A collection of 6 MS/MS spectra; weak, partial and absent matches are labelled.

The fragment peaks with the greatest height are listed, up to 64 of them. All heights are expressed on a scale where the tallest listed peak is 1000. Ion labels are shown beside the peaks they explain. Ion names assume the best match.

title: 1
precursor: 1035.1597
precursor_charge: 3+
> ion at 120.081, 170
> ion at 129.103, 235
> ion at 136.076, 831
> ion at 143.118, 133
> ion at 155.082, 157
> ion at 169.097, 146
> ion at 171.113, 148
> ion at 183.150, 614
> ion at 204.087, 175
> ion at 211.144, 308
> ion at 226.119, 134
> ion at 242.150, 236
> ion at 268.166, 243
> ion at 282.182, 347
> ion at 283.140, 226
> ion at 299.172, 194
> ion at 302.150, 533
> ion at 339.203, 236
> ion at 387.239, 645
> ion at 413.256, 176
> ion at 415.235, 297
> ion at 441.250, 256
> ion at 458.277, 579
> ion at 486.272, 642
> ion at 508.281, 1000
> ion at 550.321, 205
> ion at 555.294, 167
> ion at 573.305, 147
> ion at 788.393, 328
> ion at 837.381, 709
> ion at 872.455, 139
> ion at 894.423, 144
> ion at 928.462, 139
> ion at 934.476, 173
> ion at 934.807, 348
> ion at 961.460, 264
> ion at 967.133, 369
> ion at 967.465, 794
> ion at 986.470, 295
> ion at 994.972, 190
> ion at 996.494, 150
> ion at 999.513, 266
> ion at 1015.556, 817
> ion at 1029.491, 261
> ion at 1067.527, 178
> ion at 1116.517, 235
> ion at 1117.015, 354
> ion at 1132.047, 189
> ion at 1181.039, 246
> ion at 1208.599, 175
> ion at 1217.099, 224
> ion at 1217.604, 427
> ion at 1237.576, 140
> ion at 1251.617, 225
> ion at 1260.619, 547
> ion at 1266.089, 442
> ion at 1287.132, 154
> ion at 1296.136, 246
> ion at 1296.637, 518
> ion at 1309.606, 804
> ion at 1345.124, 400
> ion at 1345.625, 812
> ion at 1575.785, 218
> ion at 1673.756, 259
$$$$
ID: no peptide assigned
Neutral mass: 3102.457 Da

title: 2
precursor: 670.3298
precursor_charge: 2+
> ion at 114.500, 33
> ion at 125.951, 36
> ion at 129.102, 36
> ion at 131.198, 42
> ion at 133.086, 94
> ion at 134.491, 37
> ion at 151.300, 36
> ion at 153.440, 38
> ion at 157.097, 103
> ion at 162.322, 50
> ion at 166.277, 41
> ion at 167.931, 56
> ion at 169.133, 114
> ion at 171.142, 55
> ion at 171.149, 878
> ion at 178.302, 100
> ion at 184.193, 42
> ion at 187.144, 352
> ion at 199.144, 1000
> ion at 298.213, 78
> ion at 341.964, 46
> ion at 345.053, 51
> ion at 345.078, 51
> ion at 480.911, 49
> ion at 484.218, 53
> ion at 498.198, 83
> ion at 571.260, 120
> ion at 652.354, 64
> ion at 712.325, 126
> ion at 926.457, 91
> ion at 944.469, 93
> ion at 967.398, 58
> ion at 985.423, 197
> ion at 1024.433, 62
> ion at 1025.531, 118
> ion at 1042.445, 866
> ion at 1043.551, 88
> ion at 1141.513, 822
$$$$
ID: unassigned
Neutral mass: 1338.645 Da

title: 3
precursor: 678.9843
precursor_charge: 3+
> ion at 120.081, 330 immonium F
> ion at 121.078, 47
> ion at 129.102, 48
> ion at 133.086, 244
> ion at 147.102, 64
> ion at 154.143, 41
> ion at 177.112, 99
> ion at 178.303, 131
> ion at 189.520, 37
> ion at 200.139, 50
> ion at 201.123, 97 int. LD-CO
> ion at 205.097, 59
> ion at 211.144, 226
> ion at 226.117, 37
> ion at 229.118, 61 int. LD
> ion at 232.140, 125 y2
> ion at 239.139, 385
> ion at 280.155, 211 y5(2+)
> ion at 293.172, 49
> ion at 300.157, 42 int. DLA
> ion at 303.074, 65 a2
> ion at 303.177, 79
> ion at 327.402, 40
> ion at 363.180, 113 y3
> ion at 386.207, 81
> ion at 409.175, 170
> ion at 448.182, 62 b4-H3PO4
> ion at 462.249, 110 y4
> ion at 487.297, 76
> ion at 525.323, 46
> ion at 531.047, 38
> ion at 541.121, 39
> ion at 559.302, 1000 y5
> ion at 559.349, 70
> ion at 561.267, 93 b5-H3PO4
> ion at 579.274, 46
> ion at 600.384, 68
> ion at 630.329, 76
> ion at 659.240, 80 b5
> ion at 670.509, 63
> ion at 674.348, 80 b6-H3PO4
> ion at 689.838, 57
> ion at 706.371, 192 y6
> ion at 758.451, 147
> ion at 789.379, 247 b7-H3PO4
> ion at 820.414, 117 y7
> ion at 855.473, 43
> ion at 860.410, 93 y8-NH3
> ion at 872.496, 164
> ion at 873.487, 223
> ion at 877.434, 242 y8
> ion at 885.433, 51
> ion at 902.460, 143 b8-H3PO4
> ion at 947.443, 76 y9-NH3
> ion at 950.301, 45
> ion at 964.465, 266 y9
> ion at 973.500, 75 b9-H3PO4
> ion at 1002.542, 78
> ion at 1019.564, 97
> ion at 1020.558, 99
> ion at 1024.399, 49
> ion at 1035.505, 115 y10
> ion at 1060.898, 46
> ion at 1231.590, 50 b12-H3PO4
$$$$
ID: S(+79.97)YTNLLDLASGNFPVMGR
Match confidence: 0.75
Other possibilities: SYT(+79.97)NLLDLASGNFPVMGR 0.20
Positional isomers that this scan does not fully resolve.
Taxon: Arabidopsis thaliana
Neutral mass: 2033.931 Da

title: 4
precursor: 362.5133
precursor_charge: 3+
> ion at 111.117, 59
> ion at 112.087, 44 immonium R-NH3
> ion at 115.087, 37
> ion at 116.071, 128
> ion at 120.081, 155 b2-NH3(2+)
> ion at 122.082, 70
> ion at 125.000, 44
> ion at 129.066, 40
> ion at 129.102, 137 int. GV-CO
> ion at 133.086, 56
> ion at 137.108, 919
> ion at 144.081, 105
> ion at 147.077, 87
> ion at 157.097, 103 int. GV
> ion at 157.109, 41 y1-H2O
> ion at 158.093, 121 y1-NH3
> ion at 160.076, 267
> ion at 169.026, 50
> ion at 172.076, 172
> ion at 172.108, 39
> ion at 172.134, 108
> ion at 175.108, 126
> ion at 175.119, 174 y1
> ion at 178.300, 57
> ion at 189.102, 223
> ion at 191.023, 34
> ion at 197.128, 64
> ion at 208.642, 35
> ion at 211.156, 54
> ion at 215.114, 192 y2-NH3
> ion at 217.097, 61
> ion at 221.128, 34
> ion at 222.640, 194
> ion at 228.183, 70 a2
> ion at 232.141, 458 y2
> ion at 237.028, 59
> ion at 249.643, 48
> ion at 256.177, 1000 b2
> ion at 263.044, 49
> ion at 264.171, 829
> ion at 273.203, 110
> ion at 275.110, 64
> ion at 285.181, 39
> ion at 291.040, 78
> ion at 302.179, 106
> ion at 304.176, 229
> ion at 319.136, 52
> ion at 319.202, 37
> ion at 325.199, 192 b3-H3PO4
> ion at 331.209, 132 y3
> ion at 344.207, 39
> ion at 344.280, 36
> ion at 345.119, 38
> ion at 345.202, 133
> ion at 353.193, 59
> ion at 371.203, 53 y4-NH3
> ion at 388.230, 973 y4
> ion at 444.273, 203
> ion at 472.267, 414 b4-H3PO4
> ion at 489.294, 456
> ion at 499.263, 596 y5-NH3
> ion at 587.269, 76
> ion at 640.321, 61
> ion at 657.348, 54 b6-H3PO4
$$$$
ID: RVS(+79.97)FQGVGR
Match confidence: 0.99
Cleavages seen: 5 of 8
Taxon: Arabidopsis thaliana
Neutral mass: 1084.518 Da

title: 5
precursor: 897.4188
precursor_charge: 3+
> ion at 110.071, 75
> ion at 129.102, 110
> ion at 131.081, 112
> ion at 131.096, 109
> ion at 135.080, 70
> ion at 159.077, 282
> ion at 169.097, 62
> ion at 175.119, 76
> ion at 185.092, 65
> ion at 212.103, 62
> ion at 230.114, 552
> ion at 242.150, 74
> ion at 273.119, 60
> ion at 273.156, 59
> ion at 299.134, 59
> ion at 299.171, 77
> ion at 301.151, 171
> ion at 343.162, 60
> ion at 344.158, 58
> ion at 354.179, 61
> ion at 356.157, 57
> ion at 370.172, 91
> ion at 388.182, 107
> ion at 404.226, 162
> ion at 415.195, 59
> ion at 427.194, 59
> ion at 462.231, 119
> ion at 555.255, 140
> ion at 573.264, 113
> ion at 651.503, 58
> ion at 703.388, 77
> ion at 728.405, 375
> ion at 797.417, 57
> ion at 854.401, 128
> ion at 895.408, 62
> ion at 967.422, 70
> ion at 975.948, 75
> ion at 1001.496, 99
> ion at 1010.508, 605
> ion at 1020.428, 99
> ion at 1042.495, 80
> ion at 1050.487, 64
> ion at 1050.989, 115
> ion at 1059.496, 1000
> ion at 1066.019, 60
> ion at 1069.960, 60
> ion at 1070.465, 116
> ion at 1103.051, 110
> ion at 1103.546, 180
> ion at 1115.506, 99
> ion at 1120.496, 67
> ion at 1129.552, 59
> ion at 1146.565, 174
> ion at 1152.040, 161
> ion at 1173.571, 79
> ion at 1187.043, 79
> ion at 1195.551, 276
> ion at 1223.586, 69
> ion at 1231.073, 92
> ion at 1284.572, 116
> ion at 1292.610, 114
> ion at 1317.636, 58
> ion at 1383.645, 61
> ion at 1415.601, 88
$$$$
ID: unassigned
Neutral mass: 2689.235 Da

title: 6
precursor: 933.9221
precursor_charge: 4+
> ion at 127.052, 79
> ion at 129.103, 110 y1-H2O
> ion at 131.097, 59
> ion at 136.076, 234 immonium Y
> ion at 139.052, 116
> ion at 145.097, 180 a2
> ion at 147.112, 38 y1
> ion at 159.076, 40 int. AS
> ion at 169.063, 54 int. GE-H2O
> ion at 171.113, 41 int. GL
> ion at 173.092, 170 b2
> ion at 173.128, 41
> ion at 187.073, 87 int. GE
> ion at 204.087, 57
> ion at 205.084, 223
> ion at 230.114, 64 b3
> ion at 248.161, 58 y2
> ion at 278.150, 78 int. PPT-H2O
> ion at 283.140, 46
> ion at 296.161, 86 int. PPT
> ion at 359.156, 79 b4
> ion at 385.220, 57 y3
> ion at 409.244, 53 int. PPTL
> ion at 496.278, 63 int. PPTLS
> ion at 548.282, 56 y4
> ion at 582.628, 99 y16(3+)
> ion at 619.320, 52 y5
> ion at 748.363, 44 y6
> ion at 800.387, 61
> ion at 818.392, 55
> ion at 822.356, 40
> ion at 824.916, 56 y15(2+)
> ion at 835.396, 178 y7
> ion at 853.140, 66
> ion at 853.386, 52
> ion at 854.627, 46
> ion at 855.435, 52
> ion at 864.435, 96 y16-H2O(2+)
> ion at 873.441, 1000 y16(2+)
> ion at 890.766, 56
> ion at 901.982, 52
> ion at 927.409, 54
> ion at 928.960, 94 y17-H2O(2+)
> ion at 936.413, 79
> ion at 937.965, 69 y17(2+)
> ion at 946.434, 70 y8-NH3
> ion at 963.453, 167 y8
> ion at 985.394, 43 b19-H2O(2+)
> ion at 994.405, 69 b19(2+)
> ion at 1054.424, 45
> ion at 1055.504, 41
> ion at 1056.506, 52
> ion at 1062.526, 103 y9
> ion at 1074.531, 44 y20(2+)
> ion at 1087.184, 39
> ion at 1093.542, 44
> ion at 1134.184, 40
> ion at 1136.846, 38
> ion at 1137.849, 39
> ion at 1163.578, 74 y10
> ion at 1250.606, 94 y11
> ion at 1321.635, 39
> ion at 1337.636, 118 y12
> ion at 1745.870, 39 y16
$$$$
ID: TAGETS(+79.97)EEDGLKTDASSVEPPTLSSTVQSEAYHTK
Match confidence: 0.40
Other possibilities: TAGETSEEDGLKT(+79.97)DASSVEPPTLSSTVQSEAYHTK 0.25; TAGET(+79.97)SEEDGLKTDASSVEPPTLSSTVQSEAYHTK 0.15; TAGETSEEDGLKTDAS(+79.97)SVEPPTLSSTVQSEAYHTK 0.10
Positional isomers that this scan does not fully resolve.
Taxon: Arabidopsis thaliana
Neutral mass: 3731.659 Da

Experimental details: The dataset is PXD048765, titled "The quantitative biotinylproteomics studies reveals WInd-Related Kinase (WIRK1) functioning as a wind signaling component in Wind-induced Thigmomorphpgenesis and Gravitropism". Sample species: Arabidopsis thaliana. MS/MS acquired on Orbitrap Fusion Lumos.